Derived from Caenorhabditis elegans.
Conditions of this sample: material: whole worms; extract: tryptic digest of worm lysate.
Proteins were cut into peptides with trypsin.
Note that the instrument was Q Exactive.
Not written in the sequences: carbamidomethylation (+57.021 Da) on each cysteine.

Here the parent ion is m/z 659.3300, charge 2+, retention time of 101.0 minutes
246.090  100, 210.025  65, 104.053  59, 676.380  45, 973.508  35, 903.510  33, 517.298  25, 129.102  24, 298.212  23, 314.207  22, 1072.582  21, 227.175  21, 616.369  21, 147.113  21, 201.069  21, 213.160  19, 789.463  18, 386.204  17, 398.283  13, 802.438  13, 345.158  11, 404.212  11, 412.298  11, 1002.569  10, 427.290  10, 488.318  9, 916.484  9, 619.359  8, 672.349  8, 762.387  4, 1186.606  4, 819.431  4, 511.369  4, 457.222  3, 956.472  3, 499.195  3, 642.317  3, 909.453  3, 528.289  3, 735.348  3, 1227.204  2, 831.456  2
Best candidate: MNVGNWVLEQK 90%
Precursor error: -7.0 ppm | Intensity explained: 54% | Bonds covered: 9 of 10 | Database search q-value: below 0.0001 | From protein: UDP-Glucose Glycoprotein glucosylTransferase (uggt-1, Q9GPA0) | Species: Caenorhabditis elegans
Marked peaks:
m/z 246.090: b2
m/z 104.053: imm(M)
m/z 973.508: y8
m/z 517.298: y4
m/z 129.102: y1-H2O
m/z 1072.582: y9
m/z 616.369: y5
m/z 147.113: y1
m/z 213.160: int VL
m/z 386.204: y3-H2O
m/z 802.438: y6
m/z 345.158: b3
m/z 404.212: y3
m/z 916.484: y7
m/z 1186.606: y10
m/z 457.222: int VGNW
m/z 956.472: y8-NH3
m/z 499.195: b5-NH3
Likely co-fragmented peptide: DGGSVNLGMTVIR, charge 2, m/z 659.84; its peaks: y4 488.318, y5 619.359, y6 676.380, y7 789.463, y8 903.510, y9 1002.569